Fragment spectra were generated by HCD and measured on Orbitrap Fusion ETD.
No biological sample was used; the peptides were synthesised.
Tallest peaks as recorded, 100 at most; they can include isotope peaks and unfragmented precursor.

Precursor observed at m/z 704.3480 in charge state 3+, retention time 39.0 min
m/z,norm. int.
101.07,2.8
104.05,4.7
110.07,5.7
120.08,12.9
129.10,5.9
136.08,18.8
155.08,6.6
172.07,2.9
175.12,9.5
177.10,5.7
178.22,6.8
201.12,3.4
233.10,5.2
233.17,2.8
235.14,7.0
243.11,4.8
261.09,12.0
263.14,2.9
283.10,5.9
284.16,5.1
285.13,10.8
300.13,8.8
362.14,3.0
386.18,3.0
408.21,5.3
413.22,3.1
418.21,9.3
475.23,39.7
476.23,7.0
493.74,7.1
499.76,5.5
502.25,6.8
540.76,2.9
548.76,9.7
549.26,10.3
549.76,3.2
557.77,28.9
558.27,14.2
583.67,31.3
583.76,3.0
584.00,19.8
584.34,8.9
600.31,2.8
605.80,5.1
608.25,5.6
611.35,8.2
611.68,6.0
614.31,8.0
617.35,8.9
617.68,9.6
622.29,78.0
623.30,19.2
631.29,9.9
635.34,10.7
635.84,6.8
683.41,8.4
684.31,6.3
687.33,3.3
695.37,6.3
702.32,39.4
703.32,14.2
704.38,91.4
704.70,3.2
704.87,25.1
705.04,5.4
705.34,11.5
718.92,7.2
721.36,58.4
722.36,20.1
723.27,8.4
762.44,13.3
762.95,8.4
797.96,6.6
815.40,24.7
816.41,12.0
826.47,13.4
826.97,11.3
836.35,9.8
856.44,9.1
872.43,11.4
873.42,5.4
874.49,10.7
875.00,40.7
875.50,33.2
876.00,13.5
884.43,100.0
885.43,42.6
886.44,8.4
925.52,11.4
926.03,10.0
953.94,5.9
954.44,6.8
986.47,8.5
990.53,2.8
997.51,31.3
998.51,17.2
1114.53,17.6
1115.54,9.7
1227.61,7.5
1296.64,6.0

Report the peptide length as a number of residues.
Residues: 20.

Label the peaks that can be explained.
175.12 [y1], 418.21 [y4], 475.23 [y5], 622.29 [y6], 721.36 [y7], 884.43 [y8], 997.51 [y9], 1296.64 [y12], 285.13 [b2], 386.18 [b3], 631.29 [b6], 702.32 [b7], 815.40 [b8], 408.21 [b8^2], 872.43 [b9], 986.47 [b10], 493.74 [b10^2], 1114.53 [b11], 557.77 [b11^2], 1227.61 [b12], 614.31 [b12^2], 684.31 [b7-H2O], 548.76 [b11-H2O^2], 605.80 [b12-NH3^2], 687.33 [b13-NH3^2], 172.07 [GN internal], 235.14 [YV-CO internal], 243.11 [NQ internal], 263.14 [YV internal], 300.13 [GNQ internal], 413.22 [IGNQ internal], 101.07 [immonium Q], 110.07 [immonium H], 120.08 [immonium F], 136.08 [immonium Y], 476.23 [y5 M+1], 549.26 [b11-H2O^2 M+1], 549.76 [b11-H2O^2 M+2], 558.27 [b11^2 M+1], 623.30 [y6 M+1], 703.32 [b7 M+1], 722.36 [y7 M+1], 816.41 [b8 M+1], 873.42 [b9 M+1], 885.43 [y8 M+1], 886.44 [y8 M+2], 998.51 [y9 M+1], 1115.54 [b11 M+1]

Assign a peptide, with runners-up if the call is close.
FHTSSAAIGNQLYVFGGGER - confident, 99%